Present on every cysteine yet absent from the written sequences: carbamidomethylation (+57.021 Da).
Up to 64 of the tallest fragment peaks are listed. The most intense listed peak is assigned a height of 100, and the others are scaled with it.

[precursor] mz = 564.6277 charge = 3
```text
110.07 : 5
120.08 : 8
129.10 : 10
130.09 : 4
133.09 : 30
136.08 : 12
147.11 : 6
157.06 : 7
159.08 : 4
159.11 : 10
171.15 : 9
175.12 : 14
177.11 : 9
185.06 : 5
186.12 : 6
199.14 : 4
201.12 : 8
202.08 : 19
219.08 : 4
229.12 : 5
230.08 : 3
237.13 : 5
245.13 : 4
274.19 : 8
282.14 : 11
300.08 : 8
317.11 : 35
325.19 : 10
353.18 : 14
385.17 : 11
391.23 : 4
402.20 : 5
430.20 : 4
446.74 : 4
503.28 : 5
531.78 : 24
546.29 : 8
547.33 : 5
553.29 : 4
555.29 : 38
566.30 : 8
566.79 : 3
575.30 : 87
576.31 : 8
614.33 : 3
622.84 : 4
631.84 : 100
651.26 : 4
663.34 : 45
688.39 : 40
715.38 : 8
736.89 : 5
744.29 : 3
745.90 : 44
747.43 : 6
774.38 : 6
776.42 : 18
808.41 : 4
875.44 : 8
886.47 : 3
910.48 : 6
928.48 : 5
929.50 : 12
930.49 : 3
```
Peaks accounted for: y1 +R = 175.12, y8(2+) = 446.74, y9(2+) +L = 503.28, y10(2+) +G = 531.78, y11(2+) +S = 575.30, y12(2+) +L = 631.84, y13(2+) +L = 688.39, y14(2+) +D = 745.90, b2 +SN = 202.08, b3 +D = 317.11, b4 +L = 430.20, y7-NH3 = 774.38, y8-NH3 = 875.44, y11-H2O(2+) = 566.30, y11-NH3(2+) = 566.79, y12-H2O(2+) = 622.84, y14-H2O(2+) = 736.89, b2-NH3 = 185.06, b3-NH3 = 300.08, a4 = 402.20, internal TG = 159.08, internal LS = 201.12, internal DL = 229.12, internal ND = 230.08
Sequences that fit: {"SNDLLSGLTGSSQTRR": 0.99}
PTMs: none; Formula: C67H118N24O27; Theoretical neutral mass: 1690.8598 Da; Precursor error: +0.9 ppm; Explained intensity: 54%; Bond coverage: 8 of 15; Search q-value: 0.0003; Source protein: MICOS complex subunit MIC60 (MIC60, P36112); Protein positions: 103-118; Neutral mass: 1690.861 Da

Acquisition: Organism of origin: Saccharomyces cerevisiae. Sample conditions: material: mitochondria. The enzyme used for digestion was trypsin. Run on Orbitrap Exploris 480.